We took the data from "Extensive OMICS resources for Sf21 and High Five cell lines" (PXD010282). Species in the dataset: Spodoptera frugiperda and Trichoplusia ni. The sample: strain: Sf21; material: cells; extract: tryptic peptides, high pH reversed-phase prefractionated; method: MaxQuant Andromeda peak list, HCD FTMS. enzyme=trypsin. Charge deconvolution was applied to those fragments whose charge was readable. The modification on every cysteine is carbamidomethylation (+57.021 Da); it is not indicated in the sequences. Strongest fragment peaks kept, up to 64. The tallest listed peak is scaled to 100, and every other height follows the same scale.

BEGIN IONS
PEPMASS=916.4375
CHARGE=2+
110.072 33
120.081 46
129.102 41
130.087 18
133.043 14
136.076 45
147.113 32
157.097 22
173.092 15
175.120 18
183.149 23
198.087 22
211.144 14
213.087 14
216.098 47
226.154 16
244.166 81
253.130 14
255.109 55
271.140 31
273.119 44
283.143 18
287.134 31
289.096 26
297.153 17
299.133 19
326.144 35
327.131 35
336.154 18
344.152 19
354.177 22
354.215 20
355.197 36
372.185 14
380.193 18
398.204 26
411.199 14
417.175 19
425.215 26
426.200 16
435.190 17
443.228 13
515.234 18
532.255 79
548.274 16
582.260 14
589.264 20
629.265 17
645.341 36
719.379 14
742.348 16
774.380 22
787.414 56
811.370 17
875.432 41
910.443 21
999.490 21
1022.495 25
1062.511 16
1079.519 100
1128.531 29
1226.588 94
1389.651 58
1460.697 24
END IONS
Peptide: VGNTAYFGFTEICQPK, high, 99%
Monoisotopic mass: 1830.8611 Da; Explained intensity: 70%; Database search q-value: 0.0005; Measured neutral mass: 1830.860 Da
Fragment annotation:
| m/z | ion |
|---|---|
| 120.081 | Imm-F |
| 129.102 | a2 |
| 130.087 | y1-NH3 |
| 133.043 | Imm-C(cam) |
| 136.076 | Imm-Y |
| 147.113 | y1 |
| 157.097 | b2 |
| 173.092 | internal TA |
| 198.087 | internal NT-H2O |
| 216.098 | internal NT |
| 226.154 | y2-H2O |
| 244.166 | y2 |
| 253.130 | b3-H2O |
| 255.109 | internal GNT-H2O |
| 271.140 | b3 |
| 273.119 | internal GNT |
| 287.134 | internal NTA |
| 289.096 | internal CQ |
| 336.154 | internal TAY |
| 354.177 | b4-H2O |
| 354.215 | y3-H2O |
| 355.197 | y3-NH3 |
| 372.185 | b4 |
| 425.215 | b5-H2O |
| 426.200 | b5-NH3 |
| 435.190 | internal GFTE |
| 443.228 | b5 |
| 515.234 | y4-NH3 |
| 532.255 | y4 |
| 589.264 | b6-NH3 |
| 645.341 | y5 |
| 774.380 | y6 |
| 875.432 | y7 |
| 1022.495 | y8 |
| 1079.519 | y9 |
| 1226.588 | y10 |
| 1389.651 | y11 |
| 1460.697 | y12 |